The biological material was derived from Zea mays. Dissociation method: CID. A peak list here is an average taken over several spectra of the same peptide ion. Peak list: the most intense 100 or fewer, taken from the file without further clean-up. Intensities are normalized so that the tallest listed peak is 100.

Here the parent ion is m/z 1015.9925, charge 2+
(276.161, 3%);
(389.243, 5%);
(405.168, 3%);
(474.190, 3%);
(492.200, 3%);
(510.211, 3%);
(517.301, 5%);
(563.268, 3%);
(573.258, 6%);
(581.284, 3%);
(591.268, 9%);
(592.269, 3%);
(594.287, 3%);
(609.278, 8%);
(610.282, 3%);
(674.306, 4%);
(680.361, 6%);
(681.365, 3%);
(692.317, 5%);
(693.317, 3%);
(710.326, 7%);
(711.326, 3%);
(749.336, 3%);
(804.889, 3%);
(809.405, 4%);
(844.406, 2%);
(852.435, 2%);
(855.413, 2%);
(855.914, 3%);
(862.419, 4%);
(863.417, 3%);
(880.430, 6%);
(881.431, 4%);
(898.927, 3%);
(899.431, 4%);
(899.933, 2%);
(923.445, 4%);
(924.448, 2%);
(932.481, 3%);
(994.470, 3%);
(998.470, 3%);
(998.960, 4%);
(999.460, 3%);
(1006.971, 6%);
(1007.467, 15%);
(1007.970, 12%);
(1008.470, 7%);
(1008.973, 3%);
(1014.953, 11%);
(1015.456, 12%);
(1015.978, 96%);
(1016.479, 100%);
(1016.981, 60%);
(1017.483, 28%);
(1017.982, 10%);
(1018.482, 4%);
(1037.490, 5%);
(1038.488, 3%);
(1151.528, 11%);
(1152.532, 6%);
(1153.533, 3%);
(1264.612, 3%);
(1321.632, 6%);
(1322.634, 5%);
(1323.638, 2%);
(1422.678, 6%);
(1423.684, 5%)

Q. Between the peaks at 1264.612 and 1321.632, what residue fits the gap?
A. Gap: 57.020 | Match: glycine (G) | Residue mass: 57.021

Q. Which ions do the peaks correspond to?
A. 276.161 [y2 +TR], 389.243 [y3 +I], 517.301 [y4 +Q], 680.361 [y5 +Y], 809.405 [y6 +E], 923.445 [y7 +N], 1037.490 [y8 +N], 1151.528 [y9 +N], 1264.612 [y10 +L], 1321.632 [y11 +G], 1422.678 [y12 +T], 804.889 [y14(2+) +SV], 855.413 [y15(2+) +T], 898.927 [y16(2+) +S], 510.211 [b5], 609.278 [b6 +V], 710.326 [b7 +T], 880.430 [b9 +GL], 994.470 [b10 +N], 405.168 [b4-H2O], 492.200 [b5-H2O], 591.268 [b6-H2O], 692.317 [b7-H2O], 749.336 [b8-H2O], 862.419 [b9-H2O], 581.284 [a6], 852.435 [a9], 1006.971 [prec-H2O(2+)], 1007.467 [prec-NH3(2+)], 1015.978 [prec(2+)], 592.269 [b6-H2O 13C], 610.282 [b6 13C], 681.365 [y5 13C], 693.317 [b7-H2O 13C], 711.326 [b7 13C], 855.914 [y15(2+) 13C], 863.417 [b9-H2O 13C], 881.431 [b9 13C], 899.431 [y16(2+) 13C], 899.933 [y16(2+) 13C2], 924.448 [y7 13C], 1007.970 [prec-NH3(2+) 13C], 1008.470 [prec-NH3(2+) 13C2], 1008.973 [prec-NH3(2+) 13C3], 1016.479 [prec(2+) 13C], 1016.981 [prec(2+) 13C2], 1017.483 [prec(2+) 13C3], 1038.488 [y8 13C], 1152.532 [y9 13C], 1153.533 [y9 13C2], 1322.634 [y11 13C], 1323.638 [y11 13C2], 1423.684 [y12 13C]

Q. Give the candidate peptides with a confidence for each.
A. FSSTSVTGLNNNEYQITR 99%

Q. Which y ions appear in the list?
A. y2, y3, y4, y5, y6, y7, y8, y9, y10, y11, y12, y14, y15 and y16.

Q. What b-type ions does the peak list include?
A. b5, b6, b7, b9 and b10.

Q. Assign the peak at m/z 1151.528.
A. The ion at m/z 1151.528 is y9, corresponding to the last 9 residues (NNNEYQITR), charge 1+.